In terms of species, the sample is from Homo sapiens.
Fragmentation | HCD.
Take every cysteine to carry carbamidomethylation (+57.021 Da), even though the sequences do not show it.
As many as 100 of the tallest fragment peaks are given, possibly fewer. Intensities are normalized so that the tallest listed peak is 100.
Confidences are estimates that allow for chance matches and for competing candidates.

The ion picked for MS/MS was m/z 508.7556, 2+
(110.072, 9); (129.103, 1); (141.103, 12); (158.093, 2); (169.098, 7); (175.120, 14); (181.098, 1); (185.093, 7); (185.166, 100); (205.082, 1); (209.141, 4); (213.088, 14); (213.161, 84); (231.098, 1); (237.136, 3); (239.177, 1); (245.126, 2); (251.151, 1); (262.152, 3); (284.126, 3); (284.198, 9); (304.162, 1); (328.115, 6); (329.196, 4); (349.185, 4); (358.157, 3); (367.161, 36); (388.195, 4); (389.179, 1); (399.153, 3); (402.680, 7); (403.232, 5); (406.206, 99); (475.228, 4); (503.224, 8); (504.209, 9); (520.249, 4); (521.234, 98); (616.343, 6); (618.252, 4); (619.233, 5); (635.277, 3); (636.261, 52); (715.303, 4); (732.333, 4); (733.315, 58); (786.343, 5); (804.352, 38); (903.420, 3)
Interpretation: LVAPDN[+0.9840]GSSR - secure
Modifications: deamidation on N6
Calculated monoisotopic mass: 1015.4934 Da
Error: +3.2 ppm
Cleavages seen: 9 of 9
From protein: RELT-like protein 1 (RELL1, Q8IUW5)
Precursor neutral mass: 1015.497 Da
Order taken from the database: none
Interpreted peaks: 141.10 = int. AP-CO; 158.09 = y1-NH3; 169.10 = int. AP; 175.12 = y1; 185.09 = int. PD-CO; 185.17 = a2; 213.09 = int. PD; 213.16 = b2; 245.13 = y2-NH3; 262.15 = y2; 284.13 = int. APD; 284.20 = b3; 328.12 = int. PDN[+0.9840]; 349.19 = y3; 358.16 = y7-H2O^2; 367.16 = y7^2; 388.20 = y4-H2O; 389.18 = y4-NH3; 399.15 = int. APDN[+0.9840]; 402.68 = y8^2; 406.21 = y4; 503.22 = y5-H2O; 504.21 = y5-NH3; 521.23 = y5; 618.25 = y6-H2O; 619.23 = y6-NH3; 636.26 = y6; 715.30 = y7-H2O; 733.32 = y7; 786.34 = y8-H2O; 804.35 = y8; 903.42 = y9